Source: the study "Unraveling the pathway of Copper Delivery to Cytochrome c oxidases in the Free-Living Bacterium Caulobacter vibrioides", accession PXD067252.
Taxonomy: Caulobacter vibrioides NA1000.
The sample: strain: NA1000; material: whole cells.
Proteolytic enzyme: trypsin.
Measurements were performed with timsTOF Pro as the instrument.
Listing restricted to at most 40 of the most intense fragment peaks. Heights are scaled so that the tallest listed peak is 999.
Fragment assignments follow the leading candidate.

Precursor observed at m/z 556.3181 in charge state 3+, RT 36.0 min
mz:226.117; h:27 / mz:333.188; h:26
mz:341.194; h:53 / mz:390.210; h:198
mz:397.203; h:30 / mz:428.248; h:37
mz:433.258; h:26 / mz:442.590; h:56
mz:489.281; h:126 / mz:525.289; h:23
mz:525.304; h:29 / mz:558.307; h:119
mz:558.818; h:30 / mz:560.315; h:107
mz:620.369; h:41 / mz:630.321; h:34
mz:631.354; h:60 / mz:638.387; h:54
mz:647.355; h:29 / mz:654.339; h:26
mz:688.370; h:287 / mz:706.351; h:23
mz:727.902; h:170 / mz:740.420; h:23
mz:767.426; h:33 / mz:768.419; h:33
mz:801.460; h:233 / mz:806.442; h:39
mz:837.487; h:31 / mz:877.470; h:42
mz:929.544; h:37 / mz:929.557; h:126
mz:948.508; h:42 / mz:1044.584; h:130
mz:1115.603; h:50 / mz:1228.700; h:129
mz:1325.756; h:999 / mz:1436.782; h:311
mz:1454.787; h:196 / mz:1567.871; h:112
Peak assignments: {"1325.756": "y14", "1436.782": "y15-H2O", "688.370": "y8", "801.460": "y9", "390.210": "y4", "1454.787": "y15", "727.902": "y15 2+", "1044.584": "y11", "1228.700": "y13", "489.281": "y5", "929.557": "y10", "558.307": "y12 2+", "1567.871": "y16", "560.315": "y6", "631.354": "y7", "442.590": "y14 3+", "638.387": "PLADKL internal", "1115.603": "y12", "428.248": "LADK internal", "525.304": "PLADK internal", "333.188": "y3"}
Hits:
1) VIEPLADKLGAAVGASR	almost certain
Error: -5.3 ppm; Matched intensity: 85%; Backbone bonds with an ion: 14 of 16; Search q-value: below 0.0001; Measured neutral mass: 1665.932 Da; Order taken from the database: A15-R17